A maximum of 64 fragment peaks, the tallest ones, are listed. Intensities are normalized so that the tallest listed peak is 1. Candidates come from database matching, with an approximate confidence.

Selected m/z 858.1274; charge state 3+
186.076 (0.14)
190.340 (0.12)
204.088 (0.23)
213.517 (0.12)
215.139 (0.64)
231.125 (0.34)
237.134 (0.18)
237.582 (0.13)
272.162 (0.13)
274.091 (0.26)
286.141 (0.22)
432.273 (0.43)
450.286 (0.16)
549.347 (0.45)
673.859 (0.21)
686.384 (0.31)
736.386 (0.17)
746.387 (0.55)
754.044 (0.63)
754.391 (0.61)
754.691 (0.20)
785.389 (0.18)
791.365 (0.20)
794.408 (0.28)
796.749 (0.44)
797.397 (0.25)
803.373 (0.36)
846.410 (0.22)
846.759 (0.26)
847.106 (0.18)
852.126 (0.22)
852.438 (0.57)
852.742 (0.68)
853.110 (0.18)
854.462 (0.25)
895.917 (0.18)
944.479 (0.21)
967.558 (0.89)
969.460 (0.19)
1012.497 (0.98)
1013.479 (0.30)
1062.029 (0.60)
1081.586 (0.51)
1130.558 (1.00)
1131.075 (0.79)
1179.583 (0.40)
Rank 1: ALKHVSDDMKTHKNPALKAQSGPV
Match confidence: probable
PTMs: none | Chemical formula: C111H186N34O34S | Precursor mass error: +0.5 ppm | Share of listed intensity explained: 66% | Cleavages seen: 10 of 23 | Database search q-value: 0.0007 | Protein match: Adenylyl cyclase-associated protein 1 (CAP1, Q01518) | Taxon: Homo sapiens | Precursor neutral mass: 2571.360 Da | Order not fixed by the main ion series: A1-L2, S6-T11, H12-K13, P15-L17, K18-S21, P23-V24
Peak assignments: 215.139 -> y2, 272.162 -> y3, 686.384 -> y7, 967.558 -> y10, 1081.586 -> y11, 673.859 -> y13^2, 1012.497 -> y19^2, 1062.029 -> y20^2, 1130.558 -> y21^2, 754.044 -> y21^3, 796.749 -> y22^3, 450.286 -> b4, 549.347 -> b5, 746.387 -> b13^2, 1179.583 -> b22^2, 432.273 -> b4-H2O, 794.408 -> b14-H2O^2, 852.126 -> prec-H2O^3, 852.438 -> prec-NH3^3, 237.134 -> int(HV), 754.391 -> y21^3 13C, 1131.075 -> y21^2 13C

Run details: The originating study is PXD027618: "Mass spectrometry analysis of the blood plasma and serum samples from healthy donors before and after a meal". This one is from Homo sapiens. The sample: material: blood serum; clinical group: healthy; extract: endogenous peptides (below 10 kDa ultrafiltrate, C18 desalted). Proteolytic digestion was not part of the sample preparation. Instrument | Q Exactive HF.